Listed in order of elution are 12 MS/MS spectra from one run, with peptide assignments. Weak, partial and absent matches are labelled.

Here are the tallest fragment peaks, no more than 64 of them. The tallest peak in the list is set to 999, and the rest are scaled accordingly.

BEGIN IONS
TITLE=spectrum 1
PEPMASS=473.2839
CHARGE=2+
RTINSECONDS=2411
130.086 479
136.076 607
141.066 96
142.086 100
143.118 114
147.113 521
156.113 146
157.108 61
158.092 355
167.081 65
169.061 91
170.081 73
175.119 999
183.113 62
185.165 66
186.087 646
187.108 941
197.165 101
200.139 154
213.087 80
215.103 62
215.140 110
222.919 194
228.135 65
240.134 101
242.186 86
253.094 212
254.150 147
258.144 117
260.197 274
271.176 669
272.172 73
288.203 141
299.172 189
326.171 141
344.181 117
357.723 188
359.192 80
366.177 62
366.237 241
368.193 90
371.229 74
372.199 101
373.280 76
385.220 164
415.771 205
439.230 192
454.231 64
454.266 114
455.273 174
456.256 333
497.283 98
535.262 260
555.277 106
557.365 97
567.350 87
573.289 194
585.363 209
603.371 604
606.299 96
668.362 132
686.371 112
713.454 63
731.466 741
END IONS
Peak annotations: 147.11 y(1) +K, 260.20 y(2) +L, 373.28 y(3) +I, 603.37 y(5) +ET, 731.47 y(6) +K, 366.24 y(6)^2, 415.77 y(7)^2 +V, 215.10 b(2) +DV, 573.29 b(5) +KET, 686.37 b(6) +I, 130.09 y(1)-NH3, 242.19 y(2)-H2O, 585.36 y(5)-H2O, 713.45 y(6)-H2O, 357.72 y(6)-NH3^2, 326.17 b(3)-NH3, 454.23 b(4)-H2O, 555.28 b(5)-H2O, 668.36 b(6)-H2O, 187.11 a(2), 344.18 internal ETI, 359.19 internal KET
Assignment: DVKETILK (0.95)
Share of listed intensity explained: 42%

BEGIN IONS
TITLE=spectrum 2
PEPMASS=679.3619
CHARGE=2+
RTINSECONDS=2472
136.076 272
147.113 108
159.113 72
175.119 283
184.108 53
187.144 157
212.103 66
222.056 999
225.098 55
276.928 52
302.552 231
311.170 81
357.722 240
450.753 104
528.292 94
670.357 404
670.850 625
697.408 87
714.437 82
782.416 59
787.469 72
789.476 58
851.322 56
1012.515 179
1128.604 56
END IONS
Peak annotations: none
Assignment: no peptide assigned

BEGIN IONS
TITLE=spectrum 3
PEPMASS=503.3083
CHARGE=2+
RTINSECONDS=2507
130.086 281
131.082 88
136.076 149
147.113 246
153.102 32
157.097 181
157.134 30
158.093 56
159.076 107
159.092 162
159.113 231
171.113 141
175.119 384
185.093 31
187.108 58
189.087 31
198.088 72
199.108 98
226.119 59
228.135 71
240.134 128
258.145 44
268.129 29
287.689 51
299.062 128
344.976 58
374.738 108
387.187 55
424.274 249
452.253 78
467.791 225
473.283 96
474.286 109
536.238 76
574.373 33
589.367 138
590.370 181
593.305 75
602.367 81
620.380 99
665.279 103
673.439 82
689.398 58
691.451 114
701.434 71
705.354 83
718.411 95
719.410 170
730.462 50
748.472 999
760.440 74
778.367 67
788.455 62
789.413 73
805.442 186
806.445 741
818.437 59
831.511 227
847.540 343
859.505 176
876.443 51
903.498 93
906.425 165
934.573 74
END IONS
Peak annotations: none
Assignment: unknown

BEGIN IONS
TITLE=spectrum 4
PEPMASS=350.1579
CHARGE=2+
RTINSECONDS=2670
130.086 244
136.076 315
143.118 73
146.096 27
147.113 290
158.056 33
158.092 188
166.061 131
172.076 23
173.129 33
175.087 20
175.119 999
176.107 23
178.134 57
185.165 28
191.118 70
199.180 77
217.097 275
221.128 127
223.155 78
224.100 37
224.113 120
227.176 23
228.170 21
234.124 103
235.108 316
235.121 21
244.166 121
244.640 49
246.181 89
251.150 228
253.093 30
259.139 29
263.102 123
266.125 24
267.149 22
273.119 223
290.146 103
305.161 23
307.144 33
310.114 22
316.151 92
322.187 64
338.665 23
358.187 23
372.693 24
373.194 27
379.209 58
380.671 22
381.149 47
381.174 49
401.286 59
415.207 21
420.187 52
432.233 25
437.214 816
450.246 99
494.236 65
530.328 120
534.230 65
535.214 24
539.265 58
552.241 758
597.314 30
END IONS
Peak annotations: none
Assignment: no confident match

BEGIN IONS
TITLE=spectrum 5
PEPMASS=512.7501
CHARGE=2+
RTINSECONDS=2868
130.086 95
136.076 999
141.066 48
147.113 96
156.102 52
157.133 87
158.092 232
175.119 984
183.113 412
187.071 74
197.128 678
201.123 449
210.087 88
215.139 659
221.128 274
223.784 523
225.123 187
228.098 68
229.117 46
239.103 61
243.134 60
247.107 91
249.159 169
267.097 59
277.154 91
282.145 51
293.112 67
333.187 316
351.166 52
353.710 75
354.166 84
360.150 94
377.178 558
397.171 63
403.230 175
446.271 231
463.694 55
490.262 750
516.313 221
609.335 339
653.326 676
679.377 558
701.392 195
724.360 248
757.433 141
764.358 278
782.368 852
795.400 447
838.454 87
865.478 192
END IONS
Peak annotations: 175.12 y(1) +R, 377.18 y(3) +SD, 490.26 y(4) +L, 653.33 y(5) +Y, 782.37 y(6) +E, 243.13 b(2) +EI, 158.09 y(1)-NH3, 360.15 y(3)-NH3, 764.36 y(6)-H2O, 225.12 b(2)-H2O, 354.17 b(3)-H2O, 215.14 a(2), 183.11 internal LS-H2O, 201.12 internal LS, 249.16 internal YL-CO, 277.15 internal YL, 293.11 internal EY, 136.08 immonium Y
Assignment: EIEYLSDR (0.95)
Share of listed intensity explained: 57%

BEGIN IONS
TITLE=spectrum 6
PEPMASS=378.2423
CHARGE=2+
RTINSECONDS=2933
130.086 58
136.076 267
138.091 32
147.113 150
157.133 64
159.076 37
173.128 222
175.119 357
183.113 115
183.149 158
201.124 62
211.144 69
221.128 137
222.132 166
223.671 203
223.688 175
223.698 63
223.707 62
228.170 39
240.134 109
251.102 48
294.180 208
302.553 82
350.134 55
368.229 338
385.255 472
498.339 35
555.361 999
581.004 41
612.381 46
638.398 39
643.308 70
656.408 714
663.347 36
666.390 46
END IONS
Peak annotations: 175.12 y(1) +R, 385.26 y(3) +PL, 555.36 y(5) +AV, 656.41 y(6) +T, 201.12 b(2) +VT, 368.23 y(3)-NH3, 638.40 y(6)-H2O, 183.11 b(2)-H2O, 173.13 a(2), 183.15 internal PL-CO, 211.14 internal PL
Assignment: VTAVPLR (0.55)

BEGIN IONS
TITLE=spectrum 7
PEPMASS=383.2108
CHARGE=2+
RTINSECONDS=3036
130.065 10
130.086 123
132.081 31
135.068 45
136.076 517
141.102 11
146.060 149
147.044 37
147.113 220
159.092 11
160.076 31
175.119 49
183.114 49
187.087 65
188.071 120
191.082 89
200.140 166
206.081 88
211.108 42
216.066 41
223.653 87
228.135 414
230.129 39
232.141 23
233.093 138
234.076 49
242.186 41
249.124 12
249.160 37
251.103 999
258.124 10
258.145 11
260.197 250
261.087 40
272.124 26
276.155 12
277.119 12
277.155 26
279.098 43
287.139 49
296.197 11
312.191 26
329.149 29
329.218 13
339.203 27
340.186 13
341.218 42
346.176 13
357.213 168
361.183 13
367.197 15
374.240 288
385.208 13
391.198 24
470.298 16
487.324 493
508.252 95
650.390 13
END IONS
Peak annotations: 147.11 y(1) +K, 260.20 y(2) +L, 374.24 y(4) +GG, 487.32 y(5) +L, 279.10 b(2) +YD, 130.09 y(1)-NH3, 242.19 y(2)-H2O, 357.21 y(4)-NH3, 470.30 y(5)-NH3, 261.09 b(2)-H2O, 251.10 a(2), 228.14 internal LGG, 341.22 internal LGGL, 136.08 immonium Y
Assignment: YDLGGLK (0.30)

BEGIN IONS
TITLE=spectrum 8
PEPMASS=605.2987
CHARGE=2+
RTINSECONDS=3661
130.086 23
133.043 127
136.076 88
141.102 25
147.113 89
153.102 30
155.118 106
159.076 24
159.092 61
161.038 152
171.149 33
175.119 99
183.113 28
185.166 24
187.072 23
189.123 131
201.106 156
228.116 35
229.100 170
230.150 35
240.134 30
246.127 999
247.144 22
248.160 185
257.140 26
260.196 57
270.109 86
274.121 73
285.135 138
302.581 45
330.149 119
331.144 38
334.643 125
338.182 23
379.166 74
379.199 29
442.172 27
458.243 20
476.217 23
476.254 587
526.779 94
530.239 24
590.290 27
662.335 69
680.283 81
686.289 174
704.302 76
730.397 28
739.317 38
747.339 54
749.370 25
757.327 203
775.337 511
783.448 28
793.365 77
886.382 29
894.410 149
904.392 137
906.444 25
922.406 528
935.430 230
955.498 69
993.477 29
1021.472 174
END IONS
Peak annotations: 189.12 y(2) +VA, 285.14 b(2) +HF, 530.24 b(5) +TGS, 704.30 b(7) +SS, 775.34 b(8) +A, 922.41 b(9) +F, 1021.47 b(10) +V, 686.29 b(7)-H2O, 757.33 b(8)-H2O, 379.17 b(8)-H2O^2, 904.39 b(9)-H2O, 257.14 a(2), 747.34 a(8), 894.41 a(9), 993.48 a(10)
Assignment: HFTGSSSAFVVA (0.90)
Share of listed intensity explained: 34%
Another precursor seems to contribute: C[Carbamidomethyl]IGESWPMTK, charge 2, m/z 604.78; its peaks: 147.11 y(1), 248.16 y(2), 274.12 b(2), 331.14 b(3), 379.20 y(3), 476.25 y(4), 662.34 y(5), 749.37 y(6), 935.43 y(8)

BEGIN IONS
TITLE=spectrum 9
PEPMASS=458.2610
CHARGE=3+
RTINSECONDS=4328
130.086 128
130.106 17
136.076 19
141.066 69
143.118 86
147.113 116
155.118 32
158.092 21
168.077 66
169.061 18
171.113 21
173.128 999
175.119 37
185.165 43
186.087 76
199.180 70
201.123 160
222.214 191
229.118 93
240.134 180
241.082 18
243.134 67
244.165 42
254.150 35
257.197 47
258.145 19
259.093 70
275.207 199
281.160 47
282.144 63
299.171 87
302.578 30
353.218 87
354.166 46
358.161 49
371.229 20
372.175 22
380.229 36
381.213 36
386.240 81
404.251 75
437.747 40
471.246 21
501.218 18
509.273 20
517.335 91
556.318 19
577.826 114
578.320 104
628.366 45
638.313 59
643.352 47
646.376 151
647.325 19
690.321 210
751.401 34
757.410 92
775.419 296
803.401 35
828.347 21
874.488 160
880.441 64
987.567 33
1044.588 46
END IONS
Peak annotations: 147.11 y(1) +K, 517.34 y(4) +KEL, 380.23 y(6)^2 +EL, 874.49 y(7) +D, 437.75 y(7)^2, 258.15 b(2) +EK, 371.23 b(3) +I, 130.09 y(1)-NH3, 240.13 b(2)-H2O, 353.22 b(3)-H2O
Assignment: EKIQDELKELK (0.90)
Share of listed intensity explained: 16%

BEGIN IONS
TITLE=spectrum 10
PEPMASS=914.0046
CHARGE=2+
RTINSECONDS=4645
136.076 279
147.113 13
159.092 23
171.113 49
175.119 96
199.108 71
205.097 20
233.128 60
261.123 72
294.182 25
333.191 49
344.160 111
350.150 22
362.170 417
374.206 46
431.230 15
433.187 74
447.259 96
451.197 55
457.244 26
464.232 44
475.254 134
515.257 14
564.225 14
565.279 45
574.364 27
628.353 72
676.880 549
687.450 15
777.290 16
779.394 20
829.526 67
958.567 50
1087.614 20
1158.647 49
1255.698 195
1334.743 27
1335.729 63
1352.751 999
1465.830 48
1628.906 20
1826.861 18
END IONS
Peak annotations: none
Assignment: unknown

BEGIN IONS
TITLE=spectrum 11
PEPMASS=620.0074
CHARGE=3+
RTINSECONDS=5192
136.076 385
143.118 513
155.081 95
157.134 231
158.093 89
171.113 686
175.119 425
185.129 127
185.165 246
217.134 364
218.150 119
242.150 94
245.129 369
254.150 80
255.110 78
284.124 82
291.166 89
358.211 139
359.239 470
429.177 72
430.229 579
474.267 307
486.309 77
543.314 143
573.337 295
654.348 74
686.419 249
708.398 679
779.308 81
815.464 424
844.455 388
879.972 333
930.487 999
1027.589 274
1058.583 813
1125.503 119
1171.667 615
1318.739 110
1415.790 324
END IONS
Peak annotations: none
Assignment: unknown

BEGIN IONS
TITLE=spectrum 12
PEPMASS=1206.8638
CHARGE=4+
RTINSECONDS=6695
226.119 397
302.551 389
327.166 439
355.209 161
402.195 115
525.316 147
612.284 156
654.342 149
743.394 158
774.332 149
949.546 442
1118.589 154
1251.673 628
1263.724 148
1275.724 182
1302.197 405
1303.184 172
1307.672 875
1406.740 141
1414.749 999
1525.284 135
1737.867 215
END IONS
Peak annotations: none
Assignment: unidentified

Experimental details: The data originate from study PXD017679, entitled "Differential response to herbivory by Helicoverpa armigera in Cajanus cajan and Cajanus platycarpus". The biological source of the sample is Cajanus cajan. Experimental condition: material: leaf. Digested with trypsin. Instrument of acquisition: Q Exactive HF.